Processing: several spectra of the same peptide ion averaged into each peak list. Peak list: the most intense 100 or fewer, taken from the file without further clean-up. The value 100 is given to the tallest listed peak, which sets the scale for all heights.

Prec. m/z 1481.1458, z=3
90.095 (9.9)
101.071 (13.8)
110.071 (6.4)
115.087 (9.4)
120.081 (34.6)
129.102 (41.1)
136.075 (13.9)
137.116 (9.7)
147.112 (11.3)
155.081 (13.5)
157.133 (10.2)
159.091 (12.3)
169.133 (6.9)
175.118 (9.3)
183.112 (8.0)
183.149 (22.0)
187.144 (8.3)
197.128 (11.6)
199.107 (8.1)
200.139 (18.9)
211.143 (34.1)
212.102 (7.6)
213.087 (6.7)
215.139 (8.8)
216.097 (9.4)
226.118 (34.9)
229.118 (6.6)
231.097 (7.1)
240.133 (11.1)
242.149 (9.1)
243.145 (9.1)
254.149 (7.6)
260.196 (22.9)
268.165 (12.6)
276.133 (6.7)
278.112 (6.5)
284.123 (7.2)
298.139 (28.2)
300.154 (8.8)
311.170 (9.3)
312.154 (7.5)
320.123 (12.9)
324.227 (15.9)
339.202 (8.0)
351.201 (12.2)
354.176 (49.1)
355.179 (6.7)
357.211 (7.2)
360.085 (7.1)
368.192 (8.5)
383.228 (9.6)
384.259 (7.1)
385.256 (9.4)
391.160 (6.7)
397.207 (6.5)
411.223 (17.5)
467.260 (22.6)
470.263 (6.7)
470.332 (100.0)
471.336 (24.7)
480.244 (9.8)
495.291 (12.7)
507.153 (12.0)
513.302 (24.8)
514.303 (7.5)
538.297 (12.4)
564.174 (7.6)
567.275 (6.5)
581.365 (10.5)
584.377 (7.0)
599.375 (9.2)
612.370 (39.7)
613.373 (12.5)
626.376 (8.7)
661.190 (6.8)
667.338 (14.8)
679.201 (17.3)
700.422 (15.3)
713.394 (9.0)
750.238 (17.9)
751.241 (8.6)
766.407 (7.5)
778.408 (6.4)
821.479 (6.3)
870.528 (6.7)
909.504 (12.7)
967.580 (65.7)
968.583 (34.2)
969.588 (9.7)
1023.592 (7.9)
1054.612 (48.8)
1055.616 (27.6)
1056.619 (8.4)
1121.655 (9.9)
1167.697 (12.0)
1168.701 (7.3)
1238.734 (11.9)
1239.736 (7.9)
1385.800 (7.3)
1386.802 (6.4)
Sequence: AIAKEVPEAIVGAGTVLNPQQLAEVTEAGAQFAISPGLTEPLLK - 0.90
Theoretical neutral mass: 4440.4156 Da; From protein: KHG/KDPG aldolase (eda, P0A955); Taxon: Escherichia coli; Residues the ladder does not order: A1-K4, P7-A9, I10-V11, G12-Q31, G37-L38
Matched peaks: [(101.071, "Imm-Q"), (120.081, "Imm-F"), (129.102, "y1-H2O"), (147.112, "y1"), (157.133, "a2"), (187.144, "y3++"), (260.196, "y2"), (268.165, "internal PGL"), (298.139, "internal PEA"), (300.154, "internal AEV"), (324.227, "internal PLL"), (339.202, "internal KEV-H2O"), (354.176, "internal PQQ"), (355.179, "internal PQQ M+1"), (357.211, "internal KEV"), (384.259, "b4"), (397.207, "internal VPEA"), (411.223, "b8-NH3++"), (467.260, "internal PQQL"), (470.332, "y4"), (471.336, "y4 M+1"), (495.291, "b5-H2O"), (513.302, "b5"), (514.303, "b5 M+1"), (538.297, "internal PQQLA"), (581.365, "y5-H2O"), (584.377, "a6"), (599.375, "y5"), (612.370, "b6"), (613.373, "b6 M+1"), (667.338, "internal PQQLAE"), (700.422, "y6"), (870.528, "y8"), (909.504, "b9"), (967.580, "y9"), (968.583, "y9 M+1"), (969.588, "y9 M+2"), (1054.612, "y10"), (1055.616, "y10 M+1"), (1056.619, "y10 M+2"), (1121.655, "b11"), (1167.697, "y11"), (1168.701, "y11 M+1"), (1238.734, "y12"), (1239.736, "y12 M+1"), (1385.800, "y13"), (1386.802, "y13 M+1")]

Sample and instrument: Organism of origin: Escherichia coli. Fragmented using HCD.